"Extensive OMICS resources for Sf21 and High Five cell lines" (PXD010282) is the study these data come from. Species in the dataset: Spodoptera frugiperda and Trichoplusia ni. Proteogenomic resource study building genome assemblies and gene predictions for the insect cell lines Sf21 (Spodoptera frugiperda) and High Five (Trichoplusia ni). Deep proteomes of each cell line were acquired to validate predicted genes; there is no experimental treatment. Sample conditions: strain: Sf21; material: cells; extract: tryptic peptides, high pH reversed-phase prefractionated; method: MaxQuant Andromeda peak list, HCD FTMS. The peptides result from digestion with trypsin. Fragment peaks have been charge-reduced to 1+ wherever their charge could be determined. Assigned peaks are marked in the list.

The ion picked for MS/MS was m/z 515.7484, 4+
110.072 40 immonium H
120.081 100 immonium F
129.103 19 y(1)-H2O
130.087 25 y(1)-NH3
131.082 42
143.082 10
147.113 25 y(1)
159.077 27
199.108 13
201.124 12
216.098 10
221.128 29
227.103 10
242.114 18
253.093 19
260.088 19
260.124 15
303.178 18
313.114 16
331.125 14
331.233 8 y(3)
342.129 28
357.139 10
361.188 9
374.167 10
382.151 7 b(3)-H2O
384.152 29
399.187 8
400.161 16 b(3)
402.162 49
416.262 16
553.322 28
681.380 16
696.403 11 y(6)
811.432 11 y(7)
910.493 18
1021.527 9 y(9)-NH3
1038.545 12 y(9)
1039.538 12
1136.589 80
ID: FDHFGESTTNLDHLDALK (fairly confident)
Modified residues: none
Chemical formula: C91H134N24O31
Explained intensity: 33%
Cleavages seen: 6 of 17
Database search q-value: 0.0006
Observed mass: 2058.964 Da
Stretches of unproven order: F1-H3, F4-T9, N10-L11, H13-D15, A16-L17